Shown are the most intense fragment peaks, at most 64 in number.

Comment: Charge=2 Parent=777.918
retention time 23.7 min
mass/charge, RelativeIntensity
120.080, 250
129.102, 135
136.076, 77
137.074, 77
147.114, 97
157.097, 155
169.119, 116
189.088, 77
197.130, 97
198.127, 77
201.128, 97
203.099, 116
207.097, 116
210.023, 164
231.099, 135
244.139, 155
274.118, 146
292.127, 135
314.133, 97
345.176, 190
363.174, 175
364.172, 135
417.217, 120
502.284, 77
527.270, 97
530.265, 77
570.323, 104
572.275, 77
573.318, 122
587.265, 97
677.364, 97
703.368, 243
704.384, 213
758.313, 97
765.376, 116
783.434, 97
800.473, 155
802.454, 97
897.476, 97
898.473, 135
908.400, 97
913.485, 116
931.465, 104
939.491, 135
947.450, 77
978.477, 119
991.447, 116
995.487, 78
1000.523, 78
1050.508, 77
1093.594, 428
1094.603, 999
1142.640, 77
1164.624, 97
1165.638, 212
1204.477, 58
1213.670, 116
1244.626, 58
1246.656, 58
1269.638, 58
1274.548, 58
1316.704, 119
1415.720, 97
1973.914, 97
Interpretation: VGSFAPVNNVIYFK
Probability: 50%
Next best: VGSFAPVNNVLYFK (50%)
Annotation (top candidate):
147.114	y1
570.323	y4
783.434	y6
897.476	y7
1093.594	y9
1164.624	y10
157.097	b2
1244.626	b12-NH3
129.102	a2
120.080	imm(F)
136.076	imm(Y)

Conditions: The analysed material came from Bacillus thuringiensis. Cleaved with trypsin. Instrument: TripleTOF 6600.